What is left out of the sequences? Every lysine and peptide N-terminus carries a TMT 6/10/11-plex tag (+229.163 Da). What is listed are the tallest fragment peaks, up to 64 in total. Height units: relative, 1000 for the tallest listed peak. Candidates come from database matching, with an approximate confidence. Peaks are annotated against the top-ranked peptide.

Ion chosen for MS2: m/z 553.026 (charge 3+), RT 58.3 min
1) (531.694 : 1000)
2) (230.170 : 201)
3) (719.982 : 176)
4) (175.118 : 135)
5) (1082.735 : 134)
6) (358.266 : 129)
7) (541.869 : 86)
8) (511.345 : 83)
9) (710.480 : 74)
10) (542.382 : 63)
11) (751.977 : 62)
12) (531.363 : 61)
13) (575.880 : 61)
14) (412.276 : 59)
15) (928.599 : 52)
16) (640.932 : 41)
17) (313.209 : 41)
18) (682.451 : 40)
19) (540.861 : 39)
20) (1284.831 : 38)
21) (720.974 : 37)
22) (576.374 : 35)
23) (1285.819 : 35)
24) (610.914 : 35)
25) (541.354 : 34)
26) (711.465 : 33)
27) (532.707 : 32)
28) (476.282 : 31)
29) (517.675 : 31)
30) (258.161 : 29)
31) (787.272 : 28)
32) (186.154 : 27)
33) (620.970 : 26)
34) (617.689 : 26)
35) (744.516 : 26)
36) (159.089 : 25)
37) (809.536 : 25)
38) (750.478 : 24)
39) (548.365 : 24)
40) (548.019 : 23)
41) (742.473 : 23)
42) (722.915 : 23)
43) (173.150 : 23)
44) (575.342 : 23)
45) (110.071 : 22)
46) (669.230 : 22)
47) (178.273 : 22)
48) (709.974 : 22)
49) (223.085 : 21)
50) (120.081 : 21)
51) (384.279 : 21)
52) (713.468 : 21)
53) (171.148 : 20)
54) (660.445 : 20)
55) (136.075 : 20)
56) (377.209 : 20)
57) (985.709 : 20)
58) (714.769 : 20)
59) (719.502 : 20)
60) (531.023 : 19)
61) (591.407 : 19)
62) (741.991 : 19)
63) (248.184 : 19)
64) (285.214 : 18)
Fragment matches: 175.118: y1 | 377.209: b1 | 412.276: b2-CH4SO | 476.282: b2 | 511.345: b3-CH4SO | 531.694: precursor-CH4SO³⁺ | 541.869: y8²⁺ | 575.342: b3 | 591.407: y9²⁺ | 640.932: y10²⁺ | 741.991: b10²⁺ | 750.478: b6-CH4SO | 1082.735: y8 | 1284.831: b8
Sequence: M[Oxidation]VVPAALKVVR (90%)
Modified residues: oxidation on M1
Molecular formula: C70[13C]8H139N17[15N]2O17S
Calculated monoisotopic mass: 1656.0526 Da
Intensity explained: 47%
Cleavages seen: 5 of 10
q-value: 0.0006
Neutral mass: 1656.056 Da
Stretches of unproven order: P4-K8

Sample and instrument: The study's record names Homo sapiens and Rattus norvegicus. The peptides come from proteins digested with Arg-C. Acquisition: HCD on Orbitrap Fusion Lumos.